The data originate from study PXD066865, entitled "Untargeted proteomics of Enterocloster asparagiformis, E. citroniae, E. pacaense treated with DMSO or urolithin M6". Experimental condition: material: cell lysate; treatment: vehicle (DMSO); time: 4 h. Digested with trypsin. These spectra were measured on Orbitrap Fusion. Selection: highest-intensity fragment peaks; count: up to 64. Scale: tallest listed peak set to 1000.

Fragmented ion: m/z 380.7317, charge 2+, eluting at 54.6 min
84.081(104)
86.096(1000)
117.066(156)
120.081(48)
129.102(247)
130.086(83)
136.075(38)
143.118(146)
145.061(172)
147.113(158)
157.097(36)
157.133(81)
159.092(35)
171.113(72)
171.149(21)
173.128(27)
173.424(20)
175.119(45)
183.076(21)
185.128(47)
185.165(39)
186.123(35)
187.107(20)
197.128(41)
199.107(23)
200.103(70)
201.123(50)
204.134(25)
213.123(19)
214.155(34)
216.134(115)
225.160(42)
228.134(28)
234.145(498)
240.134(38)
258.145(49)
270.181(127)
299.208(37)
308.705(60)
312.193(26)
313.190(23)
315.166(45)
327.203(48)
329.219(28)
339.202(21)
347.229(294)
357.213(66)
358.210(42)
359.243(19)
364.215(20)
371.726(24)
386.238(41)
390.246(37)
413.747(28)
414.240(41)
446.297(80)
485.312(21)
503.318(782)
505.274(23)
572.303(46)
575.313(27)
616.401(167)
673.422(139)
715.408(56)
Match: SGLGVISK, 0.99
Mods: none; Monoisotopic mass: 759.4491 Da; Precursor mass error: -0.3 ppm; Intensity explained: 80%; Bond coverage: 7 of 7; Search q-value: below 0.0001; From protein: Fumarylacetoacetate hydrolase family protein (WMQ36_25870, A0ABV1DDD7); Organism: Enterocloster hominis; Neutral mass: 759.449 Da; Order not fixed by the main ion series: none
What each peak is:
84.081(104) [immonium K-NH3]
86.096(1000) [immonium L/I]
117.066(156) [a2]
120.081(48) [?]
129.102(247) [y1-H2O]
130.086(83) [y1-NH3]
136.075(38) [?]
143.118(146) [internal GL-CO]
145.061(172) [b2]
147.113(158) [y1]
157.097(36) [internal GV]
157.133(81) [?]
159.092(35) [?]
171.113(72) [internal GL]
171.149(21) [?]
173.128(27) [internal IS-CO]
173.424(20) [?]
175.119(45) [?]
183.076(21) [?]
185.128(47) [?]
185.165(39) [?]
186.123(35) [?]
187.107(20) [?]
197.128(41) [?]
199.107(23) [?]
200.103(70) [?]
201.123(50) [internal IS]
204.134(25) [?]
213.123(19) [?]
214.155(34) [?]
216.134(115) [y2-H2O]
225.160(42) [?]
228.134(28) [internal GLG]
234.145(498) [y2]
240.134(38) [b3-H2O]
258.145(49) [b3]
270.181(127) [internal LGV]
299.208(37) [?]
308.705(60) [y6^2]
312.193(26) [?]
313.190(23) [?]
315.166(45) [b4]
327.203(48) [internal GLGV]
329.219(28) [y3-H2O]
339.202(21) [?]
347.229(294) [y3]
357.213(66) [internal GVIS]
358.210(42) [?]
359.243(19) [?]
364.215(20) [?]
371.726(24) [precursor-H2O^2]
386.238(41) [?]
390.246(37) [?]
413.747(28) [?]
414.240(41) [?]
446.297(80) [y4]
485.312(21) [y5-H2O]
503.318(782) [y5]
505.274(23) [?]
572.303(46) [?]
575.313(27) [?]
616.401(167) [y6]
673.422(139) [y7]
715.408(56) [?]